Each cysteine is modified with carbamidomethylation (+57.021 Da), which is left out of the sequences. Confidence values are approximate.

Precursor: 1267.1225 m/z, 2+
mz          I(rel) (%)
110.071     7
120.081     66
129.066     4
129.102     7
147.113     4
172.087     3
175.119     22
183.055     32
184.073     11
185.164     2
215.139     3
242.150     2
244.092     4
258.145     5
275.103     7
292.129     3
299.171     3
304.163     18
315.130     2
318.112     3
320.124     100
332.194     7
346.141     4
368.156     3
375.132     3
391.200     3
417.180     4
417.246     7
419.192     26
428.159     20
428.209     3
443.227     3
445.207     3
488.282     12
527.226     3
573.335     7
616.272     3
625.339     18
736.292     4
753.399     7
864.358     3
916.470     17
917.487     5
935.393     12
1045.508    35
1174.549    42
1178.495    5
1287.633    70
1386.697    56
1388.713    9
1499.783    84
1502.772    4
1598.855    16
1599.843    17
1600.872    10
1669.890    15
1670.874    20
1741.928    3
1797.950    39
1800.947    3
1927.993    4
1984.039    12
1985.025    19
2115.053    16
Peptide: DGFVMGEGAAVLVLEEYQHALER
Confidence in the match: 0.99
Runners-up: none found
Elemental formula: C112H173N29O36S | Calculated mass: 2532.2319 Da | Precursor error: -0.6 ppm | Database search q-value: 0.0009 | Order not shown by the fragments: D1-F3, M5-E7, G8-A9
What each peak is: b3 (320.124), y12 (1499.783), y10 (1287.633), imm. F (120.081), y11 (1386.697), y9 (1174.549), y16 (1797.950), y8 (1045.508), b4 (419.192), y1 (175.119), y2 (304.163), y5 (625.339), y7 (916.470), y13 (1598.855), y19 (2115.053), y14 (1669.890), b10 (935.393), y4 (488.282), y6 (753.399), imm. H (110.071), y3 (417.246), internal-VMGE (417.180), internal-GA (129.066), internal-GEG (244.092), b7 (736.292), internal-MGEG (375.132), a3 (292.129), b9 (864.358), a4 (391.200), internal-MGE (318.112), internal-GAAV (299.171), internal-AAV (242.150), internal-GEGA (315.130)

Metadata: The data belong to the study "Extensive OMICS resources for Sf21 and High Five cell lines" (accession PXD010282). The study covers Spodoptera frugiperda and Trichoplusia ni. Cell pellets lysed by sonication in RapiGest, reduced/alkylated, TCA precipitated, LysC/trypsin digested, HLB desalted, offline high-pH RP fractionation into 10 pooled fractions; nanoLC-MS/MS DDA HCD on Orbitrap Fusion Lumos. Sample conditions: strain: Sf21; material: cells; extract: tryptic peptides, high pH reversed-phase prefractionated; method: MaxQuant Andromeda peak list, HCD FTMS. Proteins were proteolysed with trypsin. Fragment peaks have been charge-reduced to 1+ wherever their charge could be determined.